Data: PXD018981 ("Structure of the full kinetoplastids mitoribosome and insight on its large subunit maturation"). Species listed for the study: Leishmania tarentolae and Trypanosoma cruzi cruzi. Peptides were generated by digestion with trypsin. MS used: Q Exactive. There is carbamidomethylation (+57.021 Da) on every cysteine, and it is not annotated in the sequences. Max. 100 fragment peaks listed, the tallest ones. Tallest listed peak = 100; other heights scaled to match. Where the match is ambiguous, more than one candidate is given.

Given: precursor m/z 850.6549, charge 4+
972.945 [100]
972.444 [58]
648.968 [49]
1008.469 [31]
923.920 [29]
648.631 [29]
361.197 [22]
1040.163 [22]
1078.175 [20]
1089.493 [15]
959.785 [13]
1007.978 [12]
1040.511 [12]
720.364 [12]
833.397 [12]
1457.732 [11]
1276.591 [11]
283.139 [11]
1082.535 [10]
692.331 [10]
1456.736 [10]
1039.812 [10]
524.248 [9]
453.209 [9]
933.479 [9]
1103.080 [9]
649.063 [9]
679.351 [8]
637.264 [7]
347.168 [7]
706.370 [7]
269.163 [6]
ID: APGGPGSPVKGPGYYAPPMEGEHQRGYTAEWR (prob. 0.90)
Calculated mass: 3398.5891 Da; Precursor mass error: +0.4 ppm; Matched intensity: 68%; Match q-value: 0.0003
Marked peaks: 972.945 y16++ isotope, 972.444 y16++, 648.968 y16+++ isotope, 923.920 y15++, 648.631 y16+++, 361.197 y2, 1089.493 y18++, 1007.978 y17++, 720.364 b9, 1457.732 b16 isotope, 1276.591 y22++, 283.139 b4, 1456.736 b16, 1039.812 y28+++, 524.248 b7, 453.209 internal PGGPGS